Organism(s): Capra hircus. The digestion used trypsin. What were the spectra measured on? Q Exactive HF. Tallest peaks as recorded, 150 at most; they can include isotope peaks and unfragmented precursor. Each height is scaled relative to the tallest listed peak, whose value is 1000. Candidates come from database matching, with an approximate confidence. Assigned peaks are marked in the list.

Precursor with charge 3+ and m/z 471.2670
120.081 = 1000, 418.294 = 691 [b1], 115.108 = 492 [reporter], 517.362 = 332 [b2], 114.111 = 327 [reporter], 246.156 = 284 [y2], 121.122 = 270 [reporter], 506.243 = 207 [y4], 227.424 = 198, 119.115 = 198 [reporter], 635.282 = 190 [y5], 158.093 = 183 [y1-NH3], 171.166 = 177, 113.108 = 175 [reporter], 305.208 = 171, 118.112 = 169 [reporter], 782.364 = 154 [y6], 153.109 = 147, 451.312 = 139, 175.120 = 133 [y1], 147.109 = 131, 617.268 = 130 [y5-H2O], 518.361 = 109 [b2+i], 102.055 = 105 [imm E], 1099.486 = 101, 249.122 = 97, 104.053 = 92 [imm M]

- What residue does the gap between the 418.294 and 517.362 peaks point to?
  The gap is 99.068, which matches valine (V), residue mass 99.068.

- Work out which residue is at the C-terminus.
  The residue is arginine (R).

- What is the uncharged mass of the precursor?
  The neutral mass is 1410.779 Da, from (m/z − 1.00728) × 3.

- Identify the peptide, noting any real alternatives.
  [iTRAQ8plex]-IVLFEMEAR
Posterior probability: 0.99

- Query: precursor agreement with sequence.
  m/z (calc) = 471.2689; error = -4.0 ppm.

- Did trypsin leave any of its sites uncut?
  No.